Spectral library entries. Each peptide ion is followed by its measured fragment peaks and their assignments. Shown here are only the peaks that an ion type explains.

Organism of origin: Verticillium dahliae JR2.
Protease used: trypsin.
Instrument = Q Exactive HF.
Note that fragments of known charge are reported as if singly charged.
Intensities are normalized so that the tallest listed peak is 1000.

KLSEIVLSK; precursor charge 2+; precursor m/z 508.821
72.082 / 75 [imm V];
84.046 / 33 [imm E-H2O];
84.081 / 792 [imm K-NH3];
86.097 / 574 [imm L/I];
101.108 / 107 [a1];
102.056 / 17 [imm E];
129.103 / 1000 [y1-H2O];
130.087 / 107 [y1-NH3];
147.113 / 216 [y1];
201.124 / 38 [internal LS];
214.193 / 22 [a2];
215.139 / 81 [y4-NH3++];
216.133 / 72 [y2-H2O];
217.082 / 24 [internal SE];
224.177 / 57 [b2-H2O];
225.161 / 59 [b2-NH3];
234.145 / 343 [y2];
242.187 / 90 [b2];
243.134 / 23 [internal EI];
312.154 / 19 [internal LSE-H2O];
330.166 / 162 [internal LSE];
347.230 / 203 [y3];
429.234 / 166 [internal SEIV];
443.254 / 108 [internal LSEI];
446.298 / 104 [y4];
458.260 / 43 [b4];
543.349 / 29 [a5];
553.329 / 15 [b5-H2O];
554.320 / 22 [b5-NH3];
559.381 / 67 [y5];
571.343 / 55 [b5];
642.417 / 21 [a6];
670.416 / 117 [b6];
688.424 / 41 [y6];
775.458 / 564 [y7];
783.493 / 56 [b7];
870.533 / 23 [b8];
888.541 / 296 [y8];
1016.639 / 593 [precursor]
How sure: 0.99

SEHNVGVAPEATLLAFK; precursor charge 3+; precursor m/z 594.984
129.102 / 292 [y1-H2O];
130.087 / 120 [y1-NH3];
141.102 / 55 [internal AP-CO];
147.113 / 260 [y1];
169.097 / 69 [internal AP];
187.144 / 203 [internal TL-CO];
199.108 / 284 [internal PE-CO];
199.179 / 55 [internal LL-CO];
215.139 / 121 [internal TL];
227.103 / 456 [internal PE];
227.175 / 38 [internal LL];
252.108 / 131 [internal HN];
256.165 / 71 [internal VGV];
268.164 / 56 [internal VAP];
276.170 / 44 [y2-H2O];
294.180 / 234 [y2];
298.140 / 347 [internal APE];
328.225 / 38 [internal TLL];
354.140 / 176 [b3];
365.219 / 279 [y3];
399.188 / 73 [internal PEAT];
399.258 / 52 [internal ATLL];
451.161 / 36 [b4-NH3];
468.185 / 375 [b4];
478.302 / 173 [y4];
512.269 / 134 [internal PEATL];
539.256 / 45 [a5];
567.250 / 344 [b5];
591.389 / 101 [y5];
607.240 / 47 [b6-NH3];
624.273 / 696 [b6];
692.440 / 278 [y6];
723.344 / 611 [b7];
763.471 / 693 [y7];
777.352 / 44 [b8-NH3];
794.382 / 553 [b8];
874.494 / 125 [y8-H2O];
892.517 / 489 [y8];
971.565 / 37 [y9-H2O];
989.566 / 1000 [y9]
How sure: 0.99

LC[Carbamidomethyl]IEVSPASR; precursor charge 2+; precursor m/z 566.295
84.045 / 24 [imm E-H2O];
86.097 / 631 [imm L/I];
102.055 / 18 [imm E];
133.043 / 62 [imm C(cam)];
175.119 / 131 [y1];
187.108 / 24 [internal VS];
215.139 / 60 [internal IE-CO];
243.134 / 93 [internal IE];
246.128 / 385 [a2];
274.122 / 716 [b2];
387.205 / 56 [b3];
403.165 / 104 [internal C[Carbamidomethyl]IE];
413.215 / 86 [y4-NH3];
430.241 / 243 [y4];
500.249 / 17 [y5-NH3];
502.231 / 16 [internal C[Carbamidomethyl]IEV];
516.247 / 21 [b4];
517.274 / 445 [y5];
616.344 / 502 [y6];
727.368 / 55 [y7-H2O];
745.385 / 842 [y7];
840.455 / 17 [y8-H2O];
858.469 / 1000 [y8];
1018.502 / 63 [y9]
How sure: 0.99

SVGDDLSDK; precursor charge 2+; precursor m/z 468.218
72.082 / 193 [imm V];
84.081 / 111 [imm K-NH3];
86.097 / 122 [imm L/I];
129.103 / 156 [y1-H2O];
130.087 / 21 [y1-NH3];
147.113 / 90 [y1];
159.113 / 1000 [a2];
187.108 / 152 [b2];
226.119 / 47 [b3-H2O];
262.141 / 107 [y2];
288.083 / 72 [internal GDD];
331.159 / 15 [y3-H2O];
349.172 / 149 [y3];
401.166 / 17 [internal GDDL];
462.257 / 86 [y4];
577.282 / 76 [y5];
692.308 / 15 [y6];
749.333 / 440 [y7]
How sure: 0.99

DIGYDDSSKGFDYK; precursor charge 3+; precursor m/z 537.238
120.081 / 24 [imm F];
129.103 / 198 [y1-H2O];
130.087 / 75 [y1-NH3];
136.076 / 328 [imm Y];
147.113 / 159 [y1];
201.124 / 1000 [a2];
229.120 / 74 [b2];
292.168 / 34 [y2-H2O];
310.176 / 389 [y2];
336.118 / 42 [internal GYD];
448.222 / 22 [internal KGFD];
581.252 / 33 [y10++];
629.293 / 147 [y5];
662.790 / 22 [y11++];
691.308 / 157 [y12++];
757.386 / 23 [y6];
844.411 / 41 [y7];
931.452 / 82 [y8];
1046.475 / 61 [y9];
1161.508 / 96 [y10]
How sure: 0.99

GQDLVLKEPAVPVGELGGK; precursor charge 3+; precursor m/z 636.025
141.103 / 39 [internal PA-CO];
147.113 / 53 [y1];
169.098 / 76 [internal PA];
169.134 / 141 [internal VP-CO];
186.088 / 48 [b2];
197.129 / 89 [internal VP];
201.124 / 48 [internal DL-CO];
215.140 / 101 [internal EL-CO];
229.118 / 57 [internal DL];
242.186 / 40 [internal LK];
243.134 / 46 [internal EL];
261.155 / 83 [y3];
268.164 / 41 [internal PAV];
300.156 / 79 [internal GEL];
301.115 / 94 [b3];
328.186 / 57 [internal DLV];
357.211 / 69 [y4-NH3];
374.242 / 106 [y4];
383.192 / 61 [internal PVGE];
414.197 / 31 [b4];
428.251 / 772 [y9++];
470.298 / 32 [internal VLKE];
485.266 / 32 [y5-H2O];
496.278 / 49 [internal PVGEL];
560.305 / 320 [y6];
659.372 / 128 [y7];
756.427 / 1000 [y8];
883.487 / 96 [b8];
1023.579 / 116 [y11];
1051.578 / 153 [b10];
1150.634 / 39 [b11]
How sure: 0.99